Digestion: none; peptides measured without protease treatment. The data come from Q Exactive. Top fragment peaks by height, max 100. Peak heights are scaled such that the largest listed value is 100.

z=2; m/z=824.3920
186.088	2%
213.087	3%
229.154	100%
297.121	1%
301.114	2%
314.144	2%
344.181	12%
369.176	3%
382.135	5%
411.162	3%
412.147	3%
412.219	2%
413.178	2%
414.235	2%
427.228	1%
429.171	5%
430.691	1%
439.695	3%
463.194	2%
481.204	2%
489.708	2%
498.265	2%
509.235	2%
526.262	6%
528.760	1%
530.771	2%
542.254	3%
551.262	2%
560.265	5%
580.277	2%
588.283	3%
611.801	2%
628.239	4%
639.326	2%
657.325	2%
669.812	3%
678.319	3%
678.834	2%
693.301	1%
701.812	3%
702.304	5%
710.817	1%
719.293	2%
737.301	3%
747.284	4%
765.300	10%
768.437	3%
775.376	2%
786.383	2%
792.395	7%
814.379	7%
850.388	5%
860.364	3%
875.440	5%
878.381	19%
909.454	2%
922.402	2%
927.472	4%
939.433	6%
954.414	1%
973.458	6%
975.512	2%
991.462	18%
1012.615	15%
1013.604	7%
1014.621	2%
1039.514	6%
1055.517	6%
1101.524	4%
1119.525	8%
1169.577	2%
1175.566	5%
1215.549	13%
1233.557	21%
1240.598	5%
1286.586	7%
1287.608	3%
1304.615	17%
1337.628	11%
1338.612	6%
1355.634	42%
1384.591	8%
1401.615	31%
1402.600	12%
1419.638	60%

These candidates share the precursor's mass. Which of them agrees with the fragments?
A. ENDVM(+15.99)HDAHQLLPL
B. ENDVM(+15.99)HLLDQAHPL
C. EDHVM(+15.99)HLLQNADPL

The answer is EDHVM(+15.99)HLLQNADPL, option C. Number of matched b and y ions: 2 for A, 2 for B and 15 for C.

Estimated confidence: secure, 99%
Marked peaks: 186.088: int NA, 213.087: int DP, 229.154: y2, 301.114: int NAD, 314.144: int QNA, 344.181: y3, 382.135: b3, 427.228: int LQNA, 429.171: int QNAD, 430.691: b7-H2O++, 439.695: b7++, 463.194: b4-H2O, 481.204: b4, 551.262: b9-H2O++, 560.265: b9++, 628.239: b5, 657.325: y6, 701.812: b12-NH3++, 737.301: a6, 747.284: b6-H2O, 765.300: b6, 792.395: parent-CH4SO++, 814.379: b7-CH4SO, 850.388: a7, 860.364: b7-H2O, 878.381: b7, 927.472: b8-CH4SO, 973.458: b8-H2O, 991.462: b8, 1119.525: b9, 1169.577: b10-CH4SO, 1215.549: b10-H2O, 1233.557: b10, 1240.598: b11-CH4SO, 1286.586: b11-H2O, 1304.615: b11, 1355.634: b12-CH4SO, 1401.615: b12-H2O, 1402.600: b12-NH3, 1419.638: b12